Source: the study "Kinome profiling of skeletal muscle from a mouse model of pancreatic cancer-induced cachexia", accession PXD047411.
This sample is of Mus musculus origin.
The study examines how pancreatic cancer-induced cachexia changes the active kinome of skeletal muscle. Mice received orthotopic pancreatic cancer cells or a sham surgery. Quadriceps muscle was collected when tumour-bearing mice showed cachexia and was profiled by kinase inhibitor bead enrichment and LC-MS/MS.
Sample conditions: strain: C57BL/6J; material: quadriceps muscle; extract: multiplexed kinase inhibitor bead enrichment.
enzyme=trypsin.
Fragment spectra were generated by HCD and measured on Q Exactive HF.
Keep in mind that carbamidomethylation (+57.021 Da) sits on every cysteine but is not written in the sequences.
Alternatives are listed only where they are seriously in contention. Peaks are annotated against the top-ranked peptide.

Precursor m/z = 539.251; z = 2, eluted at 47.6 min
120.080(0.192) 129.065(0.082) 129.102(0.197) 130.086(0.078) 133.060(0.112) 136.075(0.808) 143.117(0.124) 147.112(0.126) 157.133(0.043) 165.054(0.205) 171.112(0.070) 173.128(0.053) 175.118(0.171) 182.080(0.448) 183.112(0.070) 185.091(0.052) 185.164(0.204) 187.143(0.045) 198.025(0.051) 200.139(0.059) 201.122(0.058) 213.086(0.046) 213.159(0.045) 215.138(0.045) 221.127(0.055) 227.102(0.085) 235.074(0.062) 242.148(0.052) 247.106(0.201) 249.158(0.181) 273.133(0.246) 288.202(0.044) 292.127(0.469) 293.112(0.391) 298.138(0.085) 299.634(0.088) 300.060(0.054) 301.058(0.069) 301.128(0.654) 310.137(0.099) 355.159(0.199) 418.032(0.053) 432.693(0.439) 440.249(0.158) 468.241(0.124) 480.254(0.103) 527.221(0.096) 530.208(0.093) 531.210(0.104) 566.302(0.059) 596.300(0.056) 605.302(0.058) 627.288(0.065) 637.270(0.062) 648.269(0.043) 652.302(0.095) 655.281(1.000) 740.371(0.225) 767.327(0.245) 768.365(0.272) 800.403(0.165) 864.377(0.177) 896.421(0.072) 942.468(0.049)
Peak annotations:
ion	m/z
y1	182.080
y2	310.137
b2	301.128
b4	527.221
b5 2+	299.634
b6	655.281
b7	768.365
b8	896.421
y2-H2O	292.127
y2-NH3	293.112
b6-H2O	637.270
a2	273.133
a6	627.288
a7	740.371
int AG	129.065
int GI-CO	143.117
int GI	171.112
int PE	227.102
int IQ	242.148
int PEA	298.138
int PEAG	355.159
int PEAGI	468.241
int PEAGIQ	596.300
Y immonium	136.075
Best hit: HYPEAGIQY - 99%
Molecular formula: C50H68N12O15; Monoisotopic mass: 1076.4927 Da; Matched intensity: 57%; Backbone bonds with an ion: 6 of 8; Source protein: NADH dehydrogenase [ubiquinone] 1 alpha subcomplex subunit 10, mitochondrial (Ndufa10, Q99LC3); Position in protein: 85-93; Taxon: Mus musculus